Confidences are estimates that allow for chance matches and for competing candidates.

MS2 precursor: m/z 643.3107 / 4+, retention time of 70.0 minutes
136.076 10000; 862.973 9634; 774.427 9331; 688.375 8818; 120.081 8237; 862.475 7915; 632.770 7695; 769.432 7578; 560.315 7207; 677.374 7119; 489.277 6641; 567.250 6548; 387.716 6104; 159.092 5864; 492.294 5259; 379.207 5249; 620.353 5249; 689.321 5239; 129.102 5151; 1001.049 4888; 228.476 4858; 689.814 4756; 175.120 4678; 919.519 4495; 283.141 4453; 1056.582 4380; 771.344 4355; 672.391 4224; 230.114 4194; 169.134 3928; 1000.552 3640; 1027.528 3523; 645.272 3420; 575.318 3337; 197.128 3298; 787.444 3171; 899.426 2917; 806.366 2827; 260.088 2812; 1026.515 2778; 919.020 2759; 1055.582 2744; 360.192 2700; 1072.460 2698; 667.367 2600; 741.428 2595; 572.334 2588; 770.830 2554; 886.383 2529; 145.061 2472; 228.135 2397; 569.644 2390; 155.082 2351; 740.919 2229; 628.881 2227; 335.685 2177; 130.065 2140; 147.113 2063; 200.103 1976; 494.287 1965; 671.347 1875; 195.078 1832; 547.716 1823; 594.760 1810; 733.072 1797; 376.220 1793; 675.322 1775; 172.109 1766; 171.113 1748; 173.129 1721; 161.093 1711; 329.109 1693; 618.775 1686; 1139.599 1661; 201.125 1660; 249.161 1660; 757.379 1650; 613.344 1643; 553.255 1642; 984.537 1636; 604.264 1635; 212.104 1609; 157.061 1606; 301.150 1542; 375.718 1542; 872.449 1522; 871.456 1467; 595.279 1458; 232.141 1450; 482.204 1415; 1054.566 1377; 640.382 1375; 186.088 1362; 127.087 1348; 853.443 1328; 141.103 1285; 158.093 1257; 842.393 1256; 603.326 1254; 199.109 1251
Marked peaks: 175.120 (y1 +R); 232.141 (y2 +G); 379.207 (y3 +F); 492.294 (y4 +L); 620.353 (y5 +Q); 677.374 (y6 +G); 774.427 (y7 +P); 387.716 (y7^2); 171.113 (b2 +LG); 567.250 (b11^2); 632.770 (b12^2 +M); 689.321 (b13^2 +L); 806.366 (b15^2 +YA); 158.093 (y1-NH3); 603.326 (y5-NH3); 212.104 (int. GPG); 283.141 (int. ANP); 120.081 (imm(F)); 136.076 (imm(Y)); 159.092 (imm(W))
First choice: LGPGWSHSCHAMLYAANPGQLFGR
ID confidence: confident, 99%
Modified residues: none
Elemental formula: C115H168N34O30S2
Intensity explained: 31%
Bond coverage: 12 of 23
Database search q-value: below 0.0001
Protein: Tudor-interacting repair regulator protein (NUDT16L1, Q9BRJ7)
Location: 20-43
Species: Homo sapiens
Residues whose order the peaks leave open: L1-G2, P3-A11, Y14-A15, A16-N17

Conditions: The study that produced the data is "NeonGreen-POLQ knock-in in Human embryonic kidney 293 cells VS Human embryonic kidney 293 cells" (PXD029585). The sample is from Homo sapiens. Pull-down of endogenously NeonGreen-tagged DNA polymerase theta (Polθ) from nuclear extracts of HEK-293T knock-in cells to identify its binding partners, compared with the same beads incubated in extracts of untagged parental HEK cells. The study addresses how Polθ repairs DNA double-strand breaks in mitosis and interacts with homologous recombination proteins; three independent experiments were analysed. The sample: strain: HEK-293T; material: nuclear extract; extract: mNeonGreen-Trap immunoprecipitation. Proteins were subjected to digestion with trypsin. Spectra were recorded on Orbitrap Exploris 480 using HCD fragmentation.